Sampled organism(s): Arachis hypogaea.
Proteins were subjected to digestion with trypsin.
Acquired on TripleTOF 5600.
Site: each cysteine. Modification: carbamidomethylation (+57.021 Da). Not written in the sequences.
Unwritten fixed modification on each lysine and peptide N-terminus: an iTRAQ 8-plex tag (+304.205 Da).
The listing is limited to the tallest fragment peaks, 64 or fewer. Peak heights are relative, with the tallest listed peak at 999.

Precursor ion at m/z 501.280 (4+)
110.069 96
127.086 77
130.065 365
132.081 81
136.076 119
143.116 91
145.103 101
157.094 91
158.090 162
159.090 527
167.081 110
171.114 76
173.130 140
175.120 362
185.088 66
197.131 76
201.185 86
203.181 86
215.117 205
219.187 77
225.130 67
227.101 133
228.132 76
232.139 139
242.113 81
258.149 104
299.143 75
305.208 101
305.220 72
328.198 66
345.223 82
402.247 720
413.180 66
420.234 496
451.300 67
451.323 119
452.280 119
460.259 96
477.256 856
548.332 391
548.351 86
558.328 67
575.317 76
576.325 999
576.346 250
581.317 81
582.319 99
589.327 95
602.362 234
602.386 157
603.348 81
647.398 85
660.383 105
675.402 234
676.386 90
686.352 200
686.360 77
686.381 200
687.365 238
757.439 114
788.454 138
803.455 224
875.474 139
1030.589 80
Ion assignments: 576.325: b3; 477.256: b2; 402.247: y4; 159.090: W immonium; 420.234: b1; 548.332: a3; 175.120: y1; 675.402: b4; 602.362: y6; 803.455: b5; 215.117: y2-NH3; 158.090: y1-NH3; 232.139: y2; 875.474: y8; 788.454: y7; 345.223: y3; 242.113: int. GPS; 1030.589: b8; 171.114: int. LG; 558.328: b3-H2O; 328.198: y3-NH3
Proposed peptide: DGVVQLGGPSWTVGLGR
Posterior probability: 99%
Molecular formula: C82[13C]7H144N25[15N]O26 | Monoisotopic mass: 2001.0950 Da | Intensity explained: 57% | Cleavages seen: 13 of 16 | Residues whose order the peaks leave open: L6-G8, T12-V13